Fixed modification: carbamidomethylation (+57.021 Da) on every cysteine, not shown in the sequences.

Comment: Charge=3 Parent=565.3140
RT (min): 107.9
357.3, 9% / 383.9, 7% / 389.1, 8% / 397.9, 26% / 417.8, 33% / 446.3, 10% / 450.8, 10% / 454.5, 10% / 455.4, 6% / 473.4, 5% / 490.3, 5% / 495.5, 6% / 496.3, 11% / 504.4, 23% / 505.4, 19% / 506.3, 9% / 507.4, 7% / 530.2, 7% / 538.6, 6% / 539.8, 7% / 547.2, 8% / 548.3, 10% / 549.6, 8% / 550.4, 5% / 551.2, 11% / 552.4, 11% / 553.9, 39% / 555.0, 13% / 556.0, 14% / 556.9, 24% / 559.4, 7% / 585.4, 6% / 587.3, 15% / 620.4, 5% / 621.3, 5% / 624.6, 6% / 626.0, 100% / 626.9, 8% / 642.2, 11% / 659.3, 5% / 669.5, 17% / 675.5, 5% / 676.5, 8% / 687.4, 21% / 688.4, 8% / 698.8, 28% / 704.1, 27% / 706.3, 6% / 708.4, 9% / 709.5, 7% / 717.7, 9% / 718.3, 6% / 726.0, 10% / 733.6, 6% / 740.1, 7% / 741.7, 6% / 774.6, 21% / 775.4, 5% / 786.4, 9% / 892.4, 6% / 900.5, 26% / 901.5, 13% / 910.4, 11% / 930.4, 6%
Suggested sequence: DKLPNPENVQLWLK 99%
Mods: none
Molecular formula: C78H124N20O22
Mass error: +0.2 ppm
Bond coverage: 7 of 13
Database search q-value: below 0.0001
Peak identities: 357.3 = b3 | 397.9 = b7^2 | 446.3 = y3 | 450.8 = y7^2 | 504.4 = b9^2 | 551.2 = b5-17 | 669.5 = y11^2 or y5-18 | 687.4 = y5 | 688.4 = y5 M+1 | 726.0 = y12^2 | 774.6 = b13^2 | 786.4 = y6 | 900.5 = y7 | 901.5 = y7 M+1

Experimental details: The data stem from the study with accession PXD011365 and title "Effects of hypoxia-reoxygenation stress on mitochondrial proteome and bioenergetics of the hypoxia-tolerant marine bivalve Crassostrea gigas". Origin (species): Magallana gigas. The sample: material: gill mitochondria; extract: phosphoprotein-enriched mitochondrial proteins. The digestion used trypsin. The fragments were produced by CID. Fragment m/z values are accurate only to about 0.5.